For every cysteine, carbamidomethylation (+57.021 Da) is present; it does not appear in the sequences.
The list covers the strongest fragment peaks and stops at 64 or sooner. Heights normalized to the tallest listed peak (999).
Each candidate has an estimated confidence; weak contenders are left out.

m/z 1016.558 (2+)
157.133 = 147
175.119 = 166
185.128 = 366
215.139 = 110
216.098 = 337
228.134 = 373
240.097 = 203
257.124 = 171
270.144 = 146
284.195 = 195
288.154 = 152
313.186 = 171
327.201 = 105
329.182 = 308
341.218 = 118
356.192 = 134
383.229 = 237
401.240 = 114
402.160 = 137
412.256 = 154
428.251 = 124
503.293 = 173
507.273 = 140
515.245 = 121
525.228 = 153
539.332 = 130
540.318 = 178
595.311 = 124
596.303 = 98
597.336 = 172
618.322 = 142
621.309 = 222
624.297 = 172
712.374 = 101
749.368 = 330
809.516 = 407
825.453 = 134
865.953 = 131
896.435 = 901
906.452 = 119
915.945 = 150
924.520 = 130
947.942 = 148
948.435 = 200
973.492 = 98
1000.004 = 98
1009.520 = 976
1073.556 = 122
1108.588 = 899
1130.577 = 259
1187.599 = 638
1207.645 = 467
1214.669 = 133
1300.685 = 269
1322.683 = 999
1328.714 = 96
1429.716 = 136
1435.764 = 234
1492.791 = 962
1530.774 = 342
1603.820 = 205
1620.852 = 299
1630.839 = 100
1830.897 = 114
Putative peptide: ALVQQGIDVVIFQNGQFR
Probability correct: 0.90
Modified residues: none
Molecular formula: C92H146N26O26
Monoisotopic mass: 2031.0902 Da
Explained intensity: 58%
Bond coverage: 14 of 17
Taxon: Nasonia vitripennis
Measured neutral mass: 2031.101 Da
Residues whose order the peaks leave open: A1-L2, G15-F17
Matched peaks:
157.133 a(2)
175.119 y(1)
185.128 b(2)
228.134 int VQ
257.124 int QQ
284.195 b(3)
341.218 int LVQ
356.192 int VQQ
412.256 b(4)
507.273 y(4)
540.318 b(5)
597.336 b(6)
621.309 y(5)
749.368 y(6)
825.453 b(8)
865.953 y(15)-H2O 2+
896.435 y(7)
924.520 b(9)
1009.520 y(8)
1108.588 y(9)
1207.645 y(10)
1322.683 y(11)
1435.764 y(12)
1492.791 y(13)
1603.820 y(14)-NH3
1620.852 y(14)

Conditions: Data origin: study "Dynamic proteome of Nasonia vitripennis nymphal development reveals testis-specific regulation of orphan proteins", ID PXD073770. Organism(s): Nasonia vitripennis. Digestion of the proteins employed trypsin. Instrument = Q Exactive HF.